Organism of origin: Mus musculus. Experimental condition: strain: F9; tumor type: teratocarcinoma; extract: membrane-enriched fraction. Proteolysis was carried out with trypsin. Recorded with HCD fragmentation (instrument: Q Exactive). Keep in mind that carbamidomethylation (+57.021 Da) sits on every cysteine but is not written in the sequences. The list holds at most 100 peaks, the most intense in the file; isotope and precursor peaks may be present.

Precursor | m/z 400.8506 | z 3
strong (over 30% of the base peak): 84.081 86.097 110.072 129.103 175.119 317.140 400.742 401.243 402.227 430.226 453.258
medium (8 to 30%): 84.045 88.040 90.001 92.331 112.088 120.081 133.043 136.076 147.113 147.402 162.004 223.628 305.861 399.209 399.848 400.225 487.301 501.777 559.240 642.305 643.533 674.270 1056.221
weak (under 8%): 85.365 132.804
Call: RCLPDCSHR [confident]
Modifications: only the fixed ones; Share of listed intensity explained: 42%; Bond coverage: 6 of 8; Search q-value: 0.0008; From protein: Protein-serine O-palmitoleoyltransferase porcupine (Porcn, Q9JJJ7); Organism: Mus musculus
Fragment assignments: 175.12 -> y1; 399.21 -> y3; 559.24 -> y4; 674.27 -> y5; 317.14 -> b2; 430.23 -> b3; 642.31 -> b5; 86.10 -> immonium L/I; 88.04 -> immonium D; 110.07 -> immonium H; 112.09 -> immonium R-NH3; 133.04 -> immonium C(cam)